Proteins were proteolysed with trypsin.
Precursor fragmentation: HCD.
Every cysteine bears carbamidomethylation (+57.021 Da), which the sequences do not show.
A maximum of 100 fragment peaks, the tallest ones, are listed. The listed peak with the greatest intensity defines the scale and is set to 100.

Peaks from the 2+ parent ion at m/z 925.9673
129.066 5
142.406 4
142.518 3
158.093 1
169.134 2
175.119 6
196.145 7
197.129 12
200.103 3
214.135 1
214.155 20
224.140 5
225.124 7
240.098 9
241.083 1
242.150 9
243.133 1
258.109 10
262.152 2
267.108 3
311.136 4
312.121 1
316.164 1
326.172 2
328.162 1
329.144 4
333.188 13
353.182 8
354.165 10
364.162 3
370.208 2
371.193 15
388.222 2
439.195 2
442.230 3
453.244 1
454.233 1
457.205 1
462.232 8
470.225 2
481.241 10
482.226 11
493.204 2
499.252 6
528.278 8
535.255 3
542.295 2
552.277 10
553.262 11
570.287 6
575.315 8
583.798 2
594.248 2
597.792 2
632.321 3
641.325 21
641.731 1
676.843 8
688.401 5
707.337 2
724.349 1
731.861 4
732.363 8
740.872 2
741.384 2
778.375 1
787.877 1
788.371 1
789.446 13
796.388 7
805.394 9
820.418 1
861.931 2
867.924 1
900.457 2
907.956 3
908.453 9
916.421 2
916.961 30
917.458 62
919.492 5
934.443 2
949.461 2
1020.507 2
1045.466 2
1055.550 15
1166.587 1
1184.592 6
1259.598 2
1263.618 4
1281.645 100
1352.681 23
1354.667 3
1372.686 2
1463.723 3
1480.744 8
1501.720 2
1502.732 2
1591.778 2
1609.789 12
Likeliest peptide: QIEQAPEHETLLEASR
Est. probability: 99%
PTMs: none | Calculated mass: 1849.9170 Da | Explained intensity: 85% | Bond coverage: 14 of 15 | Neutral mass: 1849.920 Da | Residues the ladder does not order: H8-E9
Identified fragments:
y1-NH3 158.09
y1 175.12
internal-QA 200.10
a2 214.16
b2-H2O 224.14
b2-NH3 225.12
internal-EQ-H2O 240.10
b2 242.15
internal-IE 243.13
internal-EQ 258.11
y2 262.15
internal-EH 267.11
internal-EQA-H2O 311.14
y3-NH3 316.16
internal-EQA 329.14
y3 333.19
b3-H2O 353.18
b3-NH3 354.17
internal-PEH 364.16
b3 371.19
internal-IEQA 442.23
y4 462.23
b4-H2O 481.24
b4-NH3 482.23
internal-PEHE 493.20
b4 499.25
y9^2 528.28
a5 542.30
b5-H2O 552.28
b5-NH3 553.26
b5 570.29
y5 575.32
y10-H2O^2 583.80
y11-H2O^2 632.32
y11^2 641.33
y12^2 676.84
y6 688.40
internal-PEHETL 707.34
y13-H2O^2 731.86
y13-NH3^2 732.36
y13^2 740.87
b7-H2O 778.38
y7 789.45
b7 796.39
y14^2 805.39
y15^2 861.93
b8-NH3 916.42
precursor-H2O^2 916.96
precursor-NH3^2 917.46
b9-NH3 1045.47
y9 1055.55
y10-H2O 1166.59
y10 1184.59
b11-NH3 1259.60
y11 1281.65
y12 1352.68
b12-NH3 1372.69
y13-NH3 1463.72
y13 1480.74
b13-NH3 1501.72
b13-NH3 M+1 1502.73
y14-H2O 1591.78
y14 1609.79